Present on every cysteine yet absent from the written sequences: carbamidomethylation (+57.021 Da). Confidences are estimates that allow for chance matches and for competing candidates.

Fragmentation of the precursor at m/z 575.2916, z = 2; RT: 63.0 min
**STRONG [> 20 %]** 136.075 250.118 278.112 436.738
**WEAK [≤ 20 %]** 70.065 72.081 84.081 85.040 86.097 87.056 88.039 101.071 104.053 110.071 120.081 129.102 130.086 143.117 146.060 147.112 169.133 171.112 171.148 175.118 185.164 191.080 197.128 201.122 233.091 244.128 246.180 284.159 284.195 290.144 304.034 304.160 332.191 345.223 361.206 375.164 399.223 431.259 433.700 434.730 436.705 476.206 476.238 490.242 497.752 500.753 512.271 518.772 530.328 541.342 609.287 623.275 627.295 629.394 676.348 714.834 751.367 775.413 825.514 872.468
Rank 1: NYPVSIDDVK
Probability correct: 99%
Other possibilities: none in contention
PTMs: none; Theoretical neutral mass: 1148.5714 Da; Mass error: -2.4 ppm; Explained intensity: 75%; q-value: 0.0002; Species: Cryptococcus neoformans; Order taken from the database: N1-Y2, S5-D7
Marked peaks: 147.112 y1, 246.180 y2, 361.206 y3, 676.348 y6, 775.413 y7, 872.468 y8, 436.738 y8++, 278.112 b2, 375.164 b3, 129.102 y1-H2O, 130.086 y1-NH3, 87.056 a1, 250.118 a2, 169.133 internal PV-CO, 197.128 internal PV, 201.122 internal SI, 284.159 internal PVS, 512.271 internal PVSID, 627.295 internal PVSIDD, 70.065 imm. P, 72.081 imm. V, 84.081 imm. K-NH3, 86.097 imm. L/I, 88.039 imm. D, 136.075 imm. Y

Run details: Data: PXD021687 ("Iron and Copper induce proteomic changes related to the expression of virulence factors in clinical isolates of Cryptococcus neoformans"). Origin (species): Cryptococcus neoformans VNI. Protease: trypsin. The instrument in this experiment was Q Exactive HF.